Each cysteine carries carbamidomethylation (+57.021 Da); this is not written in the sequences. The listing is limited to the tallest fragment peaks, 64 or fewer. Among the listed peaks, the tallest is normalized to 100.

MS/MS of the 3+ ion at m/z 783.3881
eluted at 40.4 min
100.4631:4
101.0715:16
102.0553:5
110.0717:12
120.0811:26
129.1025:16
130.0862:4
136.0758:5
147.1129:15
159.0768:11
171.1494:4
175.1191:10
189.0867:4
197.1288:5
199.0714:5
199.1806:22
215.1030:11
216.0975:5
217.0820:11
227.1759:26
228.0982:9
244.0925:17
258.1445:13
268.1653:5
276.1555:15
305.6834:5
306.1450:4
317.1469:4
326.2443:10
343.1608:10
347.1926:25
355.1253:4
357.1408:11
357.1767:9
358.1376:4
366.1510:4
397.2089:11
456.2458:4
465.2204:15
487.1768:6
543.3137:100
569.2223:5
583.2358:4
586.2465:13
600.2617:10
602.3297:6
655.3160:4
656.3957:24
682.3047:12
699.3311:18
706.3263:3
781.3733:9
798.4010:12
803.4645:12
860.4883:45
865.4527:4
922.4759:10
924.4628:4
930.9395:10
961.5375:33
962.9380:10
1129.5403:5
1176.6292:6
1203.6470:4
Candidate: VDQNELVSASESQTGFLPVAEK
Chance of being right: 90%
Modifications: none
Monoisotopic mass: 2347.1543 Da
Precursor mass error: -5.0 ppm
Explained intensity: 72%
Backbone bonds with an ion: 14 of 21
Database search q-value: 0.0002
Species: Mus musculus
Precursor neutral mass: 2347.142 Da
Residues whose order the peaks leave open: V1-D2, N4-E5, S8-E11, S12-Q13, P18-V19
Interpreted peaks:
mz,ion
101.0715,imm Q
102.0553,imm E
120.0811,imm F
129.1025,y1-H2O+
130.0862,y1-NH3+
147.1129,y1+
159.0768,SA internal
189.0867,SE-CO internal
197.1288,PV internal
199.0714,SE-H2O internal
215.1030,b2+
216.0975,SQ internal
217.0820,SE internal
244.0925,DQ internal
258.1445,y2-H2O+
268.1653,PVA internal
276.1555,y2+
306.1450,TGF internal
317.1469,SQT internal
343.1608,b3+
347.1926,y3+
357.1767,NEL internal
358.1376,DQN internal
397.2089,PVAE internal
456.2458,NELV internal
487.1768,DQNE internal
543.3137,y5+
569.2223,b5-NH3+
586.2465,b5+
656.3957,y6+
682.3047,b6-NH3+
699.3311,b6+
781.3733,b7-NH3+
798.4010,b7+
803.4645,y7+
860.4883,y8+
961.5375,y9+
1176.6292,y11+

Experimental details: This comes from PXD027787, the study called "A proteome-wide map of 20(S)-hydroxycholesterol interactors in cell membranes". The sample was sourced from Mus musculus. Recorded for this sample: strain: NIH3T3; material: cell lysate; extract: biotinylated 20(S)-hydroxycholesterol probe pulldown. The protease here was trypsin. Fragmentation by HCD.